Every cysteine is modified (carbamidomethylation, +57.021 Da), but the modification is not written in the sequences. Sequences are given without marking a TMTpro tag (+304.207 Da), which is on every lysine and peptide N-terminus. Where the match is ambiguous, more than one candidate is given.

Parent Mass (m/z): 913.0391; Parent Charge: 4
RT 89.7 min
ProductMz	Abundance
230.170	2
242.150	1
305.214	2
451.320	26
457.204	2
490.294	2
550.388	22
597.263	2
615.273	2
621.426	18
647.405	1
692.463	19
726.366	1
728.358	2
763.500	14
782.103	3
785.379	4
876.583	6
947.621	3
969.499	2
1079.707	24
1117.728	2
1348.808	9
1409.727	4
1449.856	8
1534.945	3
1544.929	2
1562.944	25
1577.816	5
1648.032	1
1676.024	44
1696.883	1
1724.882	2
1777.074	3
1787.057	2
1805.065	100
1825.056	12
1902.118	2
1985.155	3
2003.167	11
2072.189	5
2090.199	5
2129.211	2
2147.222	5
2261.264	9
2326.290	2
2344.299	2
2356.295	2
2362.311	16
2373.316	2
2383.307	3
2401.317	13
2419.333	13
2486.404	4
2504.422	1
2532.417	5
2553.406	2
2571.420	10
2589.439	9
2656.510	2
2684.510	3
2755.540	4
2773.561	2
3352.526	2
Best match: AGTLKPGDTIIEPTSGNTGIGLALAAAVK (0.99)
Modifications: only the fixed ones
Elemental formula: C144[13C]21H281N35[15N]6O49
Explained intensity: 89%
Protein's organism: Rattus norvegicus
Residues the ladder does not order: A1-L4, P6-D8
Matched peaks:
- internal GLA, 242.150
- whole tag, 305.214
- y1, 451.320
- internal PTSGN, 457.204
- y2, 550.388
- y3, 621.426
- b4, 647.405
- y4, 692.463
- y5, 763.500
- y6, 876.583
- y7, 947.621
- b5, 1079.707
- y9, 1117.728
- b8, 1348.808
- b9, 1449.856
- a10, 1534.945
- b10-H2O, 1544.929
- b10, 1562.944
- a11, 1648.032
- b11, 1676.024
- a12, 1777.074
- b12-H2O, 1787.057
- b12, 1805.065
- b13, 1902.118
- b14-H2O, 1985.155
- b14, 2003.167
- b15-H2O, 2072.189
- b15, 2090.199
- b16-H2O, 2129.211
- b16, 2147.222
- b17, 2261.264
- b18-H2O, 2344.299
- b18, 2362.311
- b19-H2O, 2401.317
- b19, 2419.333
- a20, 2504.422
- b20, 2532.417
- y24-NH3, 2553.406
- b21-H2O, 2571.420
- b21, 2589.439
- b22-H2O, 2684.510
- b23-H2O, 2755.540
- b23, 2773.561

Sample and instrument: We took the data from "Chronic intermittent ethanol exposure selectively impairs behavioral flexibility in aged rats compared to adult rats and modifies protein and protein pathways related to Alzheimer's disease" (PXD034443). The sample material stems from Rattus norvegicus. Sample details: material: hippocampus; time: aged (70 weeks old at start); tmt mix: ethanol gavage and water gavage rats; fraction: 13. Digested with trypsin. Which instrument? Q Exactive HF.